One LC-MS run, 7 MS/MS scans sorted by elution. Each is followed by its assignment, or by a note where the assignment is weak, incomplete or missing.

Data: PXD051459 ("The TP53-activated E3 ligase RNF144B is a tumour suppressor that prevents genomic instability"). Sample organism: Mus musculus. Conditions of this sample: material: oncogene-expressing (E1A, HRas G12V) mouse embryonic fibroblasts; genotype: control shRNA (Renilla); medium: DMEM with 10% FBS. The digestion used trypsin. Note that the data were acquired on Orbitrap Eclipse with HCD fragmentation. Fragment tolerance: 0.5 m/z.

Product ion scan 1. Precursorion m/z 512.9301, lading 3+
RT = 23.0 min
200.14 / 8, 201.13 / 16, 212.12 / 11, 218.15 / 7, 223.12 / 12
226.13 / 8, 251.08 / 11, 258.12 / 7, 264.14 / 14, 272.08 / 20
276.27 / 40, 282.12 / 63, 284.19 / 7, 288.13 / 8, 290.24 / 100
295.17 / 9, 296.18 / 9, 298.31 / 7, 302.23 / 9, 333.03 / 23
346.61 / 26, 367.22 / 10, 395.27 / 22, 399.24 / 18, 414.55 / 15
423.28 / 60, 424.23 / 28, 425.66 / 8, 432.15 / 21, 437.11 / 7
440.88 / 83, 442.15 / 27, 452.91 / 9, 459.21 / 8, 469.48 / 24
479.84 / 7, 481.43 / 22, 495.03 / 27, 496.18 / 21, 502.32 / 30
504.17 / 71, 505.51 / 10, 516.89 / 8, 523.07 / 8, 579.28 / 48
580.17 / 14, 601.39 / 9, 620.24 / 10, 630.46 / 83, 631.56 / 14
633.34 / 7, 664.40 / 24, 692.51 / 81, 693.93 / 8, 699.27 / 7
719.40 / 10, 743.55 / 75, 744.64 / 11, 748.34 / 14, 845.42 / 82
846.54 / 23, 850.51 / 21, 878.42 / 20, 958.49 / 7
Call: RN[Deamidated]GLHLPQDTQEK (near certain, 98%)
Theoretical neutral mass: 1535.7692 Da
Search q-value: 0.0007
Fragment annotation: 276.27 is y(2); 620.24 is y(5); 748.34 is y(6); 845.42 is y(7); 423.28 is y(7)++; 958.49 is y(8); 479.84 is y(8)++; 633.34 is y(11)++; 272.08 is b(2); 442.15 is b(4); 579.28 is b(5); 290.24 is b(5)++; 692.51 is b(6); 346.61 is b(6)++; 395.27 is b(7)++; 264.14 is b(7)+++; 459.21 is b(8)++; 516.89 is b(9)++; 258.12 is y(2)-H2O; 580.17 is b(5) M+1; 846.54 is y(7) M+1

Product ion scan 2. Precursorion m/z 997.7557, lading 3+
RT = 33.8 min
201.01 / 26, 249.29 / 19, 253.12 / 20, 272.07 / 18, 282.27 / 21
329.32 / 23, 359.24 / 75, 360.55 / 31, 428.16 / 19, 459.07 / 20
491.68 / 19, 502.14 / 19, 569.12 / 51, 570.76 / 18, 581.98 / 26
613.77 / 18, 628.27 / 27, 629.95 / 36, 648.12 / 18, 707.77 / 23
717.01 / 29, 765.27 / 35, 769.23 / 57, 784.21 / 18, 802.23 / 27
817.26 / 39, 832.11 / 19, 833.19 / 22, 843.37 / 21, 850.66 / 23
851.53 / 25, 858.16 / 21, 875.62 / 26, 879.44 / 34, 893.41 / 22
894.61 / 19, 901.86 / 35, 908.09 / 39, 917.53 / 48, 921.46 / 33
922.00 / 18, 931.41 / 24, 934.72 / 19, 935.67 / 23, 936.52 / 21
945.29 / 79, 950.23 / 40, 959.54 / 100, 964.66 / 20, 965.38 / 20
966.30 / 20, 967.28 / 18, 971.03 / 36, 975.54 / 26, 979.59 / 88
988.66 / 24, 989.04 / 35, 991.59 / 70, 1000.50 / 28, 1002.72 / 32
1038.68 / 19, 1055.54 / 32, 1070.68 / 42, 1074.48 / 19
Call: RTSPSEGAMANDESAEVMGDGESAHDSPR isolated at M+1 (likely, 70%) or something else (long shot, 30%)
Fragment annotation: 272.07 is y(2); 359.24 is y(3); 769.23 is y(7); 1070.68 is y(10); 629.95 is y(12)++; 945.29 is y(18)++; 850.66 is y(25)+++; 917.53 is b(9); 988.66 is b(10); 817.26 is b(16)++; 858.16 is b(17)-H2O++; 991.59 is precursor-H2O+++

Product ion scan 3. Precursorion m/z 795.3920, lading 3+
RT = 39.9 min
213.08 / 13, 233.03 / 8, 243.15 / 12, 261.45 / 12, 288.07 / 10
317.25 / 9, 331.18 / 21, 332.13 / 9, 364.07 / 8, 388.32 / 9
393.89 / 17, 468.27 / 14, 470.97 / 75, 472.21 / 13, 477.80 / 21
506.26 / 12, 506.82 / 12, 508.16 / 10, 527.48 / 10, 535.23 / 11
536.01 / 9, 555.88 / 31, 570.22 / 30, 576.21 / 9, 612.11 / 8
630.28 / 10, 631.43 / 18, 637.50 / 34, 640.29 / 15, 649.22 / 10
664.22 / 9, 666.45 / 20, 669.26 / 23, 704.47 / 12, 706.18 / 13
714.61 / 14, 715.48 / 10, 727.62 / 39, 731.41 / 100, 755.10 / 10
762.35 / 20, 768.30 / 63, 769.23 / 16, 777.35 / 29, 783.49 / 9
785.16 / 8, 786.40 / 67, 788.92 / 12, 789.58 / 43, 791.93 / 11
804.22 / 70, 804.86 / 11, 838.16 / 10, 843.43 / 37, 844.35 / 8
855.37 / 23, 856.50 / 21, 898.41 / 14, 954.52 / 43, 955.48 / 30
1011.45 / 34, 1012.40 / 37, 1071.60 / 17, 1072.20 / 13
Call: RVQSC[Carbamidomethyl]PDPAVYGVVQSGDHVGR isolated at M+1 (near certain, 99%)
Theoretical neutral mass: 2382.1499 Da
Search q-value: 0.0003
Fragment annotation: 331.18 is y(3); 468.27 is y(4); 640.29 is y(6); 855.37 is y(8); 954.52 is y(9); 477.80 is y(9)++; 527.48 is y(10)++; 631.43 is b(5); 843.43 is b(7); 470.97 is b(8)++; 1011.45 is b(9); 506.26 is b(9)++; 555.88 is y(11)++ or b(10)++; 637.50 is y(12)++ or b(11)++; 844.35 is b(7) M+1; 955.48 is y(9) M+1

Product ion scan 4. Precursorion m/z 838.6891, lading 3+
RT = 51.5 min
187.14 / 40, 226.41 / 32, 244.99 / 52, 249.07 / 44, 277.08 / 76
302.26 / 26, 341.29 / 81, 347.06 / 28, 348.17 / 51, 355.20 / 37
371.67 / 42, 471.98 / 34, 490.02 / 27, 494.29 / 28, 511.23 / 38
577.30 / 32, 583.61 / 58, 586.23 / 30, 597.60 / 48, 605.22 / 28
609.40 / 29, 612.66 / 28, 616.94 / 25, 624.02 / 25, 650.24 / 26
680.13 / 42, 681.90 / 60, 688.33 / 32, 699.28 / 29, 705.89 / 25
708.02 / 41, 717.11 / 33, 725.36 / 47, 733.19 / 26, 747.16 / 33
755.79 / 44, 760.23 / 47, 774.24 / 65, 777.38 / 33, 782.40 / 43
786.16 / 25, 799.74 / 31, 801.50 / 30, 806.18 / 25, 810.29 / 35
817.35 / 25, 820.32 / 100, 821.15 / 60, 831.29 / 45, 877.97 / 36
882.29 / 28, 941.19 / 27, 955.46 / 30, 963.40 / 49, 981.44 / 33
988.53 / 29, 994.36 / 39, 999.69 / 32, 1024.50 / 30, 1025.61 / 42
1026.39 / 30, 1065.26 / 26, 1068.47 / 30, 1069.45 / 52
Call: none found

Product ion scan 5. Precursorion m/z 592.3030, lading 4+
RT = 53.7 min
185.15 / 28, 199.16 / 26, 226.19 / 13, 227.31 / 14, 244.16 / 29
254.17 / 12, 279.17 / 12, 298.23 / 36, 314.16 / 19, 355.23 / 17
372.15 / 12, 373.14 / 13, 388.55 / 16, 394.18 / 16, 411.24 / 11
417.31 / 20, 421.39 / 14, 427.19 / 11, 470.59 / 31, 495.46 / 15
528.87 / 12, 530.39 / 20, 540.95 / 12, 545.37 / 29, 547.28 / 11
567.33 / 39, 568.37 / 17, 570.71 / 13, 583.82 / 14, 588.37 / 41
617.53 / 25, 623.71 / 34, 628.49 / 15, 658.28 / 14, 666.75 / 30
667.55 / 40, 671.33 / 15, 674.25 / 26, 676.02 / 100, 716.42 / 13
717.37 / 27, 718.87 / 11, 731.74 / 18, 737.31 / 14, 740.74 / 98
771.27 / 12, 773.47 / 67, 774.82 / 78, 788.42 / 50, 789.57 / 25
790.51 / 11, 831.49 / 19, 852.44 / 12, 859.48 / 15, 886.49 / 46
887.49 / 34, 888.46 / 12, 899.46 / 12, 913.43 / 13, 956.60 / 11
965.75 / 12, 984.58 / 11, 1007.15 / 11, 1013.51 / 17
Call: RFIQENVFSAANHN[Deamidated]GLPPPEK (near certain, 98%)
Theoretical neutral mass: 2365.1815 Da
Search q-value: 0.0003
Fragment annotation: 373.14 is y(3); 567.33 is y(5); 852.44 is y(8); 495.46 is y(9)++; 623.71 is y(12)++; 666.75 is y(13)++; 417.31 is b(3); 545.37 is b(4); 788.42 is b(6); 355.23 is y(3)-H2O; 859.48 is a(7); 740.74 is y(14)++ or b(20)+++; 568.37 is y(5) M+1; 789.57 is b(6) M+1

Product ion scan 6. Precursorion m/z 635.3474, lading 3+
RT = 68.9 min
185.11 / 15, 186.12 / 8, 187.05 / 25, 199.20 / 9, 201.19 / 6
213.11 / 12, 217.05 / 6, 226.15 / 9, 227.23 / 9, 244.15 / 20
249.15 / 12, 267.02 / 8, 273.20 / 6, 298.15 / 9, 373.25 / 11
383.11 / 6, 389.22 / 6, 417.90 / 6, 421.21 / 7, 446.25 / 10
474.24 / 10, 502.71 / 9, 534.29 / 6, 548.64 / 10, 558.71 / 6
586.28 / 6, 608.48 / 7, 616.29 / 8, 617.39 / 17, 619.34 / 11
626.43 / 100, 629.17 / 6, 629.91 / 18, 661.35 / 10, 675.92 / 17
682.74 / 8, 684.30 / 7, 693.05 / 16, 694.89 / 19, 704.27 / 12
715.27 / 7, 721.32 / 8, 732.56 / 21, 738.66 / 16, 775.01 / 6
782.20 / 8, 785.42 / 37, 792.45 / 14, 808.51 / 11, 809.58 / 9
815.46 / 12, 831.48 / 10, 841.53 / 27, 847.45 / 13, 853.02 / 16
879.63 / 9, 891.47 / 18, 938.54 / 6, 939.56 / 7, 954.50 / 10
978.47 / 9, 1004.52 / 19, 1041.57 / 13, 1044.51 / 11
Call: SPRIATTTTGTATVATTPR isolated at M+1 (long shot, 30%) or something else (likely, 70%)
Fragment annotation: 373.25 is y(3); 474.24 is y(4); 273.20 is y(5)++; 782.20 is y(16)++; 185.11 is b(2); 626.43 is b(6); 715.27 is b(15)++; 608.48 is b(6)-H2O; 629.17 is precursor-H2O+++

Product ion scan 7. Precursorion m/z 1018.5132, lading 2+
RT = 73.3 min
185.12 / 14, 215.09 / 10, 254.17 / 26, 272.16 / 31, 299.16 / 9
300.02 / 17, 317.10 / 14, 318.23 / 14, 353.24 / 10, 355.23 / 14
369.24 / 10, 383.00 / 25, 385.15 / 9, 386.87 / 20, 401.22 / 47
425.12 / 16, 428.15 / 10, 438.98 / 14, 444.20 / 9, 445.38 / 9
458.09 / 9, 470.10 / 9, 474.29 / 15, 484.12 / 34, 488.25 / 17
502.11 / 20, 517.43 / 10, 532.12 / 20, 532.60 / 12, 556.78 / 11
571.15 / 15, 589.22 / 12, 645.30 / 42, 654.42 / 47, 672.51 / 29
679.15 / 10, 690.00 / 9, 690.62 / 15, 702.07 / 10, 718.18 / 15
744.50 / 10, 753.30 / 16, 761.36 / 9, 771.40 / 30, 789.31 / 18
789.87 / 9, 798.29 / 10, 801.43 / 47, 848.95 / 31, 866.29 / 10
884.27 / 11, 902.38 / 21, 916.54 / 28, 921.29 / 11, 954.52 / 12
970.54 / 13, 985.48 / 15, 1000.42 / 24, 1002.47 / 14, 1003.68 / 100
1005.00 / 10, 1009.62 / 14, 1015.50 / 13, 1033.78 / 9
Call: PSSETSTVLMSDGVLSQAVK (near certain, 99%)
Theoretical neutral mass: 2035.0143 Da
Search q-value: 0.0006
Fragment annotation: 317.10 is y(3); 532.12 is y(5); 645.30 is y(6); 744.50 is y(7); 801.43 is y(8); 916.54 is y(9); 1003.68 is y(10); 185.12 is b(2); 272.16 is b(3); 401.22 is b(4); 502.11 is b(5); 589.22 is b(6); 789.31 is b(8); 902.38 is b(9); 299.16 is y(3)-H2O; 985.48 is y(10)-H2O; 254.17 is b(3)-H2O; 383.00 is b(4)-H2O; 484.12 is b(5)-H2O; 571.15 is b(6)-H2O; 771.40 is b(8)-H2O; 884.27 is b(9)-H2O; 1015.50 is b(10)-H2O; 761.36 is a(8); 1009.62 is precursor-H2O++